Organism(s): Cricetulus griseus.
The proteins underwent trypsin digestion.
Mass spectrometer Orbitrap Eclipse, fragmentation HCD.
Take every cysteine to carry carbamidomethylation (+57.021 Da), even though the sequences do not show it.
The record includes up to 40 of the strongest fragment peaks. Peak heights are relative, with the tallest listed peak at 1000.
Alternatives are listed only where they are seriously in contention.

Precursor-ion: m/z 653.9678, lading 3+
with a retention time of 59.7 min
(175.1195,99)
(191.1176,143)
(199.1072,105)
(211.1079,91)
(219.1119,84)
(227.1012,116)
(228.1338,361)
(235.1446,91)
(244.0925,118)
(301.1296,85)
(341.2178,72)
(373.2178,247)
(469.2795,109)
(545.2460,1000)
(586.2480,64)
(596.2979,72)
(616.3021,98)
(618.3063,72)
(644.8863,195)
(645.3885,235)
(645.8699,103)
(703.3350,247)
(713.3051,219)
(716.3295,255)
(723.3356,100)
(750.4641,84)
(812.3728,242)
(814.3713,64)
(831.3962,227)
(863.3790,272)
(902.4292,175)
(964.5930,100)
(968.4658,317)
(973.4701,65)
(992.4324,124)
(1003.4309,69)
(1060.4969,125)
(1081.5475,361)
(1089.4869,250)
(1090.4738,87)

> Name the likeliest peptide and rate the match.
GADQDVGSAVSAAQSQDPTR, firm, 99%

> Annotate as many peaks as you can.
175.1195 = y1, 244.0925 = b3, 373.2178 = y3, 586.2480 = b6, 616.3021 = y5, 703.3350 = y6, 814.3713 = y7-NH3, 831.3962 = y7, 902.4292 = y8, 973.4701 = y9, 1060.4969 = y10

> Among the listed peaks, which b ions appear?
b3 and b6.

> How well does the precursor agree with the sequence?
From the calculated m/z, 653.9716, an error of -5.8 ppm follows.

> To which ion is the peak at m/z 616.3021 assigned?
The peak at m/z 616.3021 is y5: the last 5 residues (QDPTR), charge 1+.